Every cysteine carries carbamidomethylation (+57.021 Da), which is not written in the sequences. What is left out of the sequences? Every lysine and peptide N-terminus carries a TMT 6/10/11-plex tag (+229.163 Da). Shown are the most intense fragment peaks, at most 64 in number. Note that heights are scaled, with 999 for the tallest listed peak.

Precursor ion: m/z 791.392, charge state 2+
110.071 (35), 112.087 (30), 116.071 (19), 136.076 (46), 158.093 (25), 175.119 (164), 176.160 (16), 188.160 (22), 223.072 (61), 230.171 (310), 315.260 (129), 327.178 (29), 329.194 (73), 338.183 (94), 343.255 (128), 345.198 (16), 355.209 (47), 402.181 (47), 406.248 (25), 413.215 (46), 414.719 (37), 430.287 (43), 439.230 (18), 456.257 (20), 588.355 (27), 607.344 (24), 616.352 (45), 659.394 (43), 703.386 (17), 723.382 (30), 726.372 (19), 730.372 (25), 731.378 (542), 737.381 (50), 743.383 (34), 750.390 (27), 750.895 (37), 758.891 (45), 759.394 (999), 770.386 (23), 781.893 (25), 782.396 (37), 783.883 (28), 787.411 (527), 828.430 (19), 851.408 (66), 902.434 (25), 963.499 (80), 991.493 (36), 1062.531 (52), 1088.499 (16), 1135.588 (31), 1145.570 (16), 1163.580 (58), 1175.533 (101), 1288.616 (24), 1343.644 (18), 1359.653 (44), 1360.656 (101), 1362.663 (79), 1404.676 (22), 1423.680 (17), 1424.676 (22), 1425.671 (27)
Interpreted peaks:
- 112.087: R-NH3 immonium
- 136.076: Y immonium
- 158.093: y1-NH3
- 175.119: y1
- 230.171: tag ion
- 315.260: a1
- 343.255: b1
- 355.209: y3-CH4SO
- 402.181: y3-NH3
- 430.287: b2
- 456.257: y4-CH4SO
- 588.355: a4
- 616.352: b4
- 703.386: a5
- 731.378: b5
- 759.394: precursor-CH4SO²⁺
- 782.396: precursor-H2O²⁺
- 787.411: y7-CH4SO
- 828.430: b6
- 851.408: y7
- 902.434: y8-CH4SO
- 963.499: a7
- 991.493: b7
- 1062.531: b8
- 1088.499: y10-CH4SO
- 1135.588: a9
- 1145.570: b9-H2O
- 1163.580: b9
- 1175.533: y11-CH4SO
Interpretation: ISGEDPYATPM[+15.9949]R
Confidence: very strong
Mods: oxidation on M11 | Formula: C65[13C]4H109N16[15N]O23S | Monoisotopic mass: 1580.7707 Da | Share of listed intensity explained: 75% | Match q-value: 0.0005 | Neutral mass: 1580.769 Da | Residues whose order the peaks leave open: G3-E4, P10-M11

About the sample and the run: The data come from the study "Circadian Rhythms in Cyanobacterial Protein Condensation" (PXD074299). This sample is of Synechococcus elongatus PCC 7942 = FACHB-805 origin. The sample: strain: PCC 7942; time: dawn; extract: insoluble pellet fraction. Peptides were generated by digestion with trypsin. Spectra were acquired by HCD fragmentation; the instrument was Orbitrap Fusion Lumos.